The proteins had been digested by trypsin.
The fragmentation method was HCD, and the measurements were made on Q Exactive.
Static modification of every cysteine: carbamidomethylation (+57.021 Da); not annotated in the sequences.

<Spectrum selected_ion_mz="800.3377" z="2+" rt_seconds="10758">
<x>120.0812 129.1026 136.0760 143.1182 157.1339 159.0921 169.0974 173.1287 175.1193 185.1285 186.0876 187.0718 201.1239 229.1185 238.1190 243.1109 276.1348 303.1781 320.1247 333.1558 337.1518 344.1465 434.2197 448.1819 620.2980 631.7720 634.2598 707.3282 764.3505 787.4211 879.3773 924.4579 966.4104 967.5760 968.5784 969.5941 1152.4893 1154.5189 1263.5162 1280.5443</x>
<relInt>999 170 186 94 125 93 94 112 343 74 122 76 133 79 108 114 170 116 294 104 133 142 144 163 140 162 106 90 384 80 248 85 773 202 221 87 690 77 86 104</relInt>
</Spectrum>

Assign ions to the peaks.
175.1193	y1+ +R
303.1781	y2+ +Q
434.2197	y3+ +M
620.2980	y4+ +W
707.3282	y5+ +S
764.3505	y6+ +G
879.3773	y7+ +D
966.4104	y8+ +S
1152.4893	y9+ +W
1280.5443	y10+ +Q
320.1247	b3+ +DGF
448.1819	b4+ +Q
634.2598	b5+ +W
1263.5162	y10-NH3+
631.7720	y10-H2O++
276.1348	internal-FQ
333.1558	internal-GFQ
120.0812	Imm-F
159.0921	Imm-W

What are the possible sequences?
DGFQWSDGSWMQR, very strong